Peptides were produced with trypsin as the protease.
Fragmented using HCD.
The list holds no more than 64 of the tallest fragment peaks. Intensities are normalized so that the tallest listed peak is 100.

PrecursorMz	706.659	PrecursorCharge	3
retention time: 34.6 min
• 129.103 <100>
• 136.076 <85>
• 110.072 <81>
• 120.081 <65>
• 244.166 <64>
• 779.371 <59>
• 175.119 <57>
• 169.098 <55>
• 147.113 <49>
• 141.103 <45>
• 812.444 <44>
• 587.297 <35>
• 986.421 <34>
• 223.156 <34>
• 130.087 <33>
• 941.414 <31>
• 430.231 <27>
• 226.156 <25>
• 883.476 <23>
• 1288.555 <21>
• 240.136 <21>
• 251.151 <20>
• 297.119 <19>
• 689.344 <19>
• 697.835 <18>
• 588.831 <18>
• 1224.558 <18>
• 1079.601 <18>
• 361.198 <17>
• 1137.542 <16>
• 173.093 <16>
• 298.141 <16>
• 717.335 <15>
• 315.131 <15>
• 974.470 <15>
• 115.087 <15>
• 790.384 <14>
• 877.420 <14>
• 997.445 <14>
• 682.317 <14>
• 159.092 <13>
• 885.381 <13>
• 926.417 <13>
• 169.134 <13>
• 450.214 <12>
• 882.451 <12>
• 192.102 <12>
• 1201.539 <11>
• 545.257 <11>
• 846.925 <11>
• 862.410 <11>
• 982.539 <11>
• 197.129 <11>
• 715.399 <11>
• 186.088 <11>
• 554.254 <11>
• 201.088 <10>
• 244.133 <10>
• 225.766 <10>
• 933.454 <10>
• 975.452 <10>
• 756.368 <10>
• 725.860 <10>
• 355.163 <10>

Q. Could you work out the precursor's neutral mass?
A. Computed: 2116.955 Da. Method: (m/z − 1.00728) × 3.

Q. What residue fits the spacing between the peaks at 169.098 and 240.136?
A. The observed gap, 71.038, agrees with the residue mass of alanine (A), 71.037.

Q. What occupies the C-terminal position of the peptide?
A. Lysine (K)

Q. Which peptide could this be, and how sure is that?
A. APAEGGAYLSGFAM[+15.9949]PHDGPEK [95%]

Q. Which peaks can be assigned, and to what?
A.
* 147.113 = y1
* 430.231 = y4
* 545.257 = y5
* 682.317 = y6
* 779.371 = y7
* 926.417 = y8
* 997.445 = y9
* 1201.539 = y11
* 1288.555 = y12
* 975.452 = y19(2+)
* 169.098 = b2
* 240.136 = b3
* 554.254 = b7
* 974.470 = b11
* 986.421 = b20(2+)
* 129.103 = y1-H2O
* 130.087 = y1-NH3
* 862.410 = y8-CH4SO
* 1137.542 = y11-CH4SO
* 141.103 = a2
* 173.093 = AE-CO internal
* 186.088 = GGA internal
* 201.088 = AE internal
* 298.141 = PAE internal
* 315.131 = AEGG internal
* 355.163 = PAEG internal
* 110.072 = imm. H
* 120.081 = imm. F
* 136.076 = imm. Y

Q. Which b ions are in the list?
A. b2, b3, b7, b11 and b20.

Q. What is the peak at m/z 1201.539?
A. The peak at m/z 1201.539 comes from y11, that is, the last 11 residues (GFAMPHDGPEK), charge 1+.

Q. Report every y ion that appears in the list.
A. y1, y4, y5, y6, y7, y8, y9, y11, y12 and y19.